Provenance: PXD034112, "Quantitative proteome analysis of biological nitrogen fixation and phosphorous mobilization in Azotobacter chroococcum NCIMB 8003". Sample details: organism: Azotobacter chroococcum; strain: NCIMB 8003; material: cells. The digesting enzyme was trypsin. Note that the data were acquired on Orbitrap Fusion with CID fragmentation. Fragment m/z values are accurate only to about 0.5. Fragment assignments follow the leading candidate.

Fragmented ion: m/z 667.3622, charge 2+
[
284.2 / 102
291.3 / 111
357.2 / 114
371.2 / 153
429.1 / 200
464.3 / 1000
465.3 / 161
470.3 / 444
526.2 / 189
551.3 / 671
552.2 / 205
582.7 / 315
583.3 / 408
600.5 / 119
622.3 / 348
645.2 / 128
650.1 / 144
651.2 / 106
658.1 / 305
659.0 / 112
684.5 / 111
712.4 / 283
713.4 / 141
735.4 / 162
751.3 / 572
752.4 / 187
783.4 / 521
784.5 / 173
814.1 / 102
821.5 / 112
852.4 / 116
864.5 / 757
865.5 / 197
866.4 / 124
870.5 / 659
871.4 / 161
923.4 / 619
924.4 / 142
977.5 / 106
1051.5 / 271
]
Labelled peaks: 357.2 -> b4; 464.3 -> y4; 465.3 -> y4+i; 470.3 -> b5; 551.3 -> y5; 552.2 -> y5+i; 582.7 -> y11²⁺; 583.3 -> b6; 622.3 -> y6; 658.1 -> parent-H2O²⁺; 712.4 -> b7; 713.4 -> b7+i; 751.3 -> y7; 752.4 -> y7+i; 783.4 -> b8; 784.5 -> b8+i; 852.4 -> b9-H2O; 864.5 -> y8; 865.5 -> y8+i; 870.5 -> b9; 871.4 -> b9+i; 977.5 -> y9
Candidates: {"AVDAILEASPYGK": "99%"}
Mods: none
Theoretical neutral mass: 1332.6925 Da
Precursor neutral mass: 1332.710 Da
Order not fixed by the main ion series: A1-V2, D3-A4, P10-K13